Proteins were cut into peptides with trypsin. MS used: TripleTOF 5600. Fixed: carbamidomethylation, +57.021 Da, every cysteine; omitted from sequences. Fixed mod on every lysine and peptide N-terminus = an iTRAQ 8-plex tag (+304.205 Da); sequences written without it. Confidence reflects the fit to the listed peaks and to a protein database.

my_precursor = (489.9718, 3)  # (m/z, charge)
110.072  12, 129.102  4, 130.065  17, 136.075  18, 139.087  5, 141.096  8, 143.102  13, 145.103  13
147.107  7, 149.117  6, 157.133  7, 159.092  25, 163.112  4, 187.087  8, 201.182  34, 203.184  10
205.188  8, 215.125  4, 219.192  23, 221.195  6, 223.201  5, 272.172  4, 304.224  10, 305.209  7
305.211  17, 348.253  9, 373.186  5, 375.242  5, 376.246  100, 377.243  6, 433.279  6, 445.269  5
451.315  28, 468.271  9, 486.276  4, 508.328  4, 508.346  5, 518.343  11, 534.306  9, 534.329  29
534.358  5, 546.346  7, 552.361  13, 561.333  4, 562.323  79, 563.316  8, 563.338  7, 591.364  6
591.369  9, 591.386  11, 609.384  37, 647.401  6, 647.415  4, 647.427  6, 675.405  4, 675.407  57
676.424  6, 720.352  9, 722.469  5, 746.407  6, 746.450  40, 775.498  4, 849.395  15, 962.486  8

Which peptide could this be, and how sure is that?
AWLALGTK
Conf.: secure, 99%
Close rivals: none found

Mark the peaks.
ion	m/z
b1	376.246
b2	562.323
b3	675.407
b4	746.450
y3	609.384
a2	534.329
y1	451.315
Imm-W	159.092
whole tag	305.211
y2	552.361
y3-H2O	591.369
a1	348.253
b1 13C	377.243
y4	722.469
y2-H2O	534.358
a3	647.415
y5-H2O	775.498

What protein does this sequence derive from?
ERBB-3 BINDING PROTEIN 1 (Ahy_B04g071034, A0A444ZJQ9), residues 350 to 357 (other genes whose proteins hold it: 1).